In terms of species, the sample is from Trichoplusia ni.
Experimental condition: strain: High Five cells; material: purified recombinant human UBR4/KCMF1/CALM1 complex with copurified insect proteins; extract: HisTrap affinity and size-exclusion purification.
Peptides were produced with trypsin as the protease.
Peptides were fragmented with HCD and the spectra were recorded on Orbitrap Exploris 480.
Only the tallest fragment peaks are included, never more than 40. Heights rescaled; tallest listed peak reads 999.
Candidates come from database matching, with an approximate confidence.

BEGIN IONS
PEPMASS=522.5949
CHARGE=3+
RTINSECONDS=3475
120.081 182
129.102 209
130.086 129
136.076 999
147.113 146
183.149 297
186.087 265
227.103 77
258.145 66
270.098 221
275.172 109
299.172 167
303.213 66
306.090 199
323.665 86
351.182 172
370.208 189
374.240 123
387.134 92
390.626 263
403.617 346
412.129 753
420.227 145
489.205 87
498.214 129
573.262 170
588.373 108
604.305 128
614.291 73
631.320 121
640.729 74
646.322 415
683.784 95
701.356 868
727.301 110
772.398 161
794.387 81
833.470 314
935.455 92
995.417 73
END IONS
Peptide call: (+57.02)-AGLAFNYAPGEDRK
Confidence in the match: likely
Peak labels:
* 120.081 = imm(F)
* 129.102 = y1-H2O
* 130.086 = y1-NH3
* 136.076 = imm(Y)
* 147.113 = y1
* 186.087 = b2
* 299.172 = b3
* 303.213 = y2
* 351.182 = y6²⁺
* 370.208 = b4
* 604.305 = y5
* 614.291 = b6-NH3
* 631.320 = b6
* 701.356 = y6
* 772.398 = y7
* 794.387 = b7
* 935.455 = y8